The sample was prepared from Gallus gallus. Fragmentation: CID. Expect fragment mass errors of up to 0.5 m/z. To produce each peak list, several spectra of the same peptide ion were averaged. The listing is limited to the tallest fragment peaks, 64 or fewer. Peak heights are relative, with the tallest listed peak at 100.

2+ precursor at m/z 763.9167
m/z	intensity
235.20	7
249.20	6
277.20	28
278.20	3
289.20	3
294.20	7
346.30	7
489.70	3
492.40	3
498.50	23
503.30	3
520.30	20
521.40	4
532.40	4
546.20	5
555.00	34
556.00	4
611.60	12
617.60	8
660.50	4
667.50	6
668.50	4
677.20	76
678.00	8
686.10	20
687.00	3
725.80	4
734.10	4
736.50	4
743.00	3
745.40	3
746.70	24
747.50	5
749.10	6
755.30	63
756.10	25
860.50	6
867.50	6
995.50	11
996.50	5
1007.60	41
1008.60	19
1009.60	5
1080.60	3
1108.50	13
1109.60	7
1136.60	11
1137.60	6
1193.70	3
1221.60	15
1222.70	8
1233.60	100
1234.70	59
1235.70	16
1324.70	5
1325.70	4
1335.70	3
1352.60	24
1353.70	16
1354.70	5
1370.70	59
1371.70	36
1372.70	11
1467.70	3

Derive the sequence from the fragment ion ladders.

In neutral form, the 2+ precursor at m/z 763.9167 has a mass of 1525.819 Da.

y series | from C-terminus | start H2O + H+ (19.018):
y? 532.40: +513.38 = an unresolved gap
y? 660.50: +128.10 = K/Q
y? 860.50: +200.00 = a gap that could be A + E, or C + P, or L/I + S, or T + V
y? 1007.60: +147.10 = F
y? 1136.60: +129.00 = E
y? 1233.60: +97.00 = P
y? 1370.70: +137.10 = H
The whole peptide (MH+) lies 156.13 above the last y ion, matching R

b ladder from the N-terminus, baseline proton = 1.007:
b2 294.20: +293.19 = a gap that could be H + R
b4 520.30: +226.10 = a gap that could be E + P, or L/I + L/I
b5 667.50: +147.20 = F
b7 867.50: +200.00 = a gap that could be A + E, or C + P, or L/I + S, or T + V
b8 995.50: +128.00 = K/Q
b9 1108.50: +113.00 = L/I
b10 1221.60: +113.10 = L/I
b11 1352.60: +131.00 = M
The gap from the last b ion to the whole peptide (MH+, less water) is 156.22, which corresponds to R

From these steps alone: RHPEF[200.00 Da](K/Q)LLMR. Mass does not tell L from I, so L stands for either.

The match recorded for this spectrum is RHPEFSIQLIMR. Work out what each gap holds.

- SI: calculated 200.116, observed 200.00
Calculated mass 1525.819 Da; observed 1525.819 Da.

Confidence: very high, 99%
Fragment matches:
277.20 b2-NH3
289.20 y2-NH3
294.20 b2
492.40 a4
498.50 b8(2+)
503.30 b4-NH3
520.30 b4
521.40 b4+i
532.40 y4
555.00 b9(2+)
611.60 b10(2+)
617.60 y10(2+)
660.50 y5
667.50 b5
677.20 b11(2+) or y11-H2O(2+)
686.10 y11(2+)
736.50 b6-H2O
755.30 p-H2O(2+)
860.50 y7
867.50 b7
995.50 b8
996.50 b8+i
1007.60 y8
1008.60 y8+i
1080.60 a9
1108.50 b9
1109.60 b9+i
1136.60 y9
1137.60 y9+i
1193.70 a10
1221.60 b10
1222.70 b10+i
1233.60 y10
1234.70 y10+i
1324.70 a11
1335.70 b11-NH3
1352.60 b11
1353.70 b11+i
1370.70 y11
1371.70 y11+i